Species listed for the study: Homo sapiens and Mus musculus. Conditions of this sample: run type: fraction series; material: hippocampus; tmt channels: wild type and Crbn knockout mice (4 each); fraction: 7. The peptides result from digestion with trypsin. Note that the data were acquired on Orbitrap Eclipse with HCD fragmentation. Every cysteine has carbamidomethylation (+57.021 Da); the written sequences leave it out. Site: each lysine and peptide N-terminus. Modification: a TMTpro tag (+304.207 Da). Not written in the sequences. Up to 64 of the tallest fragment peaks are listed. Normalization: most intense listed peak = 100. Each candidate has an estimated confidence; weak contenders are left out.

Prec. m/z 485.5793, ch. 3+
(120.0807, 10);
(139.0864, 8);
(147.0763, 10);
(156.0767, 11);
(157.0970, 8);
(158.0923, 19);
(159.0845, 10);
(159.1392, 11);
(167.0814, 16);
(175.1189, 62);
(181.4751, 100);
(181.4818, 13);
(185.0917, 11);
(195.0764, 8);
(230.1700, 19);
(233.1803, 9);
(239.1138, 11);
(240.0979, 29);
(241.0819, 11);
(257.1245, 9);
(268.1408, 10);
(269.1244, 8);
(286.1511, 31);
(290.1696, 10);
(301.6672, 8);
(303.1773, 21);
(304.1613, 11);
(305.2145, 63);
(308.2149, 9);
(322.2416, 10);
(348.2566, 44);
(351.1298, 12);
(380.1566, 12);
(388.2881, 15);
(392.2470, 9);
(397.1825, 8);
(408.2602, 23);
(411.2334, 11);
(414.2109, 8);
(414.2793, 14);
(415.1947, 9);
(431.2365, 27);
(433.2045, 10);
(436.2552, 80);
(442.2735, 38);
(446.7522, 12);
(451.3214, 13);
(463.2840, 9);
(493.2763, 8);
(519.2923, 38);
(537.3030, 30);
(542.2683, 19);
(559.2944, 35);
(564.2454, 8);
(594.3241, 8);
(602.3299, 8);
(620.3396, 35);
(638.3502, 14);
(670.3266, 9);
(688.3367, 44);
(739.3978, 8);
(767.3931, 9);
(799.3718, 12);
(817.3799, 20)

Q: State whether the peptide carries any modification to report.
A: Negative.

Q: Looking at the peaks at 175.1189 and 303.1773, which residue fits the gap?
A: Observed 128.0584, residue mass 128.0586, matched to glutamine (Q).

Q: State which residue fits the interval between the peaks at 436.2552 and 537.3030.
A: Between the peaks lies a gap of 101.0478, matching threonine (T), for which the residue mass is 101.0477.

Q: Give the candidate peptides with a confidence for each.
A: MTTEEQQQR [very strong]

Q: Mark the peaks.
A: 158.0923 (y1-NH3), 175.1189 (y1), 257.1245 (internal-QQ), 286.1511 (y2-NH3), 303.1773 (y2), 305.2145 (intact tag), 408.2602 (a1), 414.2109 (y3-NH3), 431.2365 (y3), 436.2552 (b1), 519.2923 (b2-H2O), 537.3030 (b2), 542.2683 (y4-NH3), 559.2944 (y4), 620.3396 (b3-H2O), 638.3502 (b3), 670.3266 (y5-H2O), 688.3367 (y5), 739.3978 (a4), 767.3931 (b4), 799.3718 (y6-H2O), 817.3799 (y6)

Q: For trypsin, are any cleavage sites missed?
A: None were missed.